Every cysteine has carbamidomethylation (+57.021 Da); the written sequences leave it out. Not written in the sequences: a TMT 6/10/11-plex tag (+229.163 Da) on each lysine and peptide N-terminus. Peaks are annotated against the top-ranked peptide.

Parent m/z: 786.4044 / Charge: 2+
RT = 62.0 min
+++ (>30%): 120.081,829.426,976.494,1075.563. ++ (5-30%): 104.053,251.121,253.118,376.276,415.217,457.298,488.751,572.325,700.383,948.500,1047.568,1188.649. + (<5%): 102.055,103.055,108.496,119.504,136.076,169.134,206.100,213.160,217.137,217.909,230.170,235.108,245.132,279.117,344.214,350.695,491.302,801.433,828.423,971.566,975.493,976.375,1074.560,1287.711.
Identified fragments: 253.118: y(2), 344.214: b(1), 457.298: b(2), 572.325: b(3), 700.383: b(4), 829.426: b(5), 976.494: b(6), 1075.563: b(7), 1188.649: b(8), 235.108: y(2)-H2O, 801.433: a(5), 948.500: a(6), 1047.568: a(7), 213.160: internal VL, 217.137: internal LM-CO, 245.132: internal LM, 251.121: internal MF-CO, 279.117: internal MF, 102.055: Imm-E, 104.053: Imm-M, 120.081: Imm-F, 230.170: intact tag
Candidate sequences:
1) NIDQEFVLMFS, probability 99%
Mods: only the fixed ones; Formula: C69[13C]4H111N14[15N]O21S; Calculated monoisotopic mass: 1570.7904 Da; Share of listed intensity explained: 88%; Residues the ladder does not order: F10-S11

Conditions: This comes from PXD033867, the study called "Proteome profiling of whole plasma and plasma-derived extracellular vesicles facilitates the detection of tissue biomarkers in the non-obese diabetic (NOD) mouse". The sample under study is from Mus musculus. Sample details: strain: NOD; fraction: HiRIEF fraction 01. Protease used: trypsin. The mass spectrometer used was Q Exactive HF, with HCD as the fragmentation method.